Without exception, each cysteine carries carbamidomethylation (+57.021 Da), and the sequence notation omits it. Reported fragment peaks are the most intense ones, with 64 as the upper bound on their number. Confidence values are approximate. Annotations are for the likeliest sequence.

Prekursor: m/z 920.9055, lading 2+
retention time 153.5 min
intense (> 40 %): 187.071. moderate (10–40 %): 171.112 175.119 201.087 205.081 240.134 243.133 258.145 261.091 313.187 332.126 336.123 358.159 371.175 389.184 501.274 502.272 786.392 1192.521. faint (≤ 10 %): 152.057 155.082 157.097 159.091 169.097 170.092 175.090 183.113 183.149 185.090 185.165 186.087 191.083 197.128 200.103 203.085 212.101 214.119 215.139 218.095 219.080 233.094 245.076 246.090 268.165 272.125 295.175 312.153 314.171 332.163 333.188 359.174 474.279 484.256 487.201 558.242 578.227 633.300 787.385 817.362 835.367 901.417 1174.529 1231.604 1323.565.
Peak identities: y2 (205.081), y3 (336.123), b2 (171.112), b3 (258.145), b4 (389.184), b5 (502.272), b8 (835.367), b11 (1192.521), y2-H2O (187.071), b3-H2O (240.134), b4-H2O (371.175), b5-H2O (484.256), b8-H2O (817.362), b11-H2O (1174.529), int AM-CO (175.090), int SM-CO (191.083), int EA (201.087), int AM (203.085), int EL-CO (215.139), int SM (219.080), int ME-CO (233.094), int EL (243.133), int DE (245.076), int ME (261.091), int LEA (314.171), int EAM (332.126), int LSM (332.163), int IDE (358.159), int DELE (487.201)
Top candidate: GLSMISDMIDELEAMEG
Chance of being right: 99%
Chemical formula: C75H125N17O30S3; Theoretical neutral mass: 1839.7940 Da; Precursor error: +1.3 ppm; Explained intensity: 66%; Cleavages seen: 8 of 16; Observed mass: 1839.796 Da; Order not shown by the fragments: G1-L2, S6-M8, I9-E11, L12-A14, E16-G17

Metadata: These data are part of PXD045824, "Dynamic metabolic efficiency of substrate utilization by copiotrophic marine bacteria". Species listed for the study: Alteromonas macleodii and Ruegeria pomeroyi DSS-3. Sample details: strain: DSS-3; material: cells; medium: glucose + acetate. Proteins were subjected to digestion with trypsin. The mass spectrometer used for acquisition was Orbitrap Fusion.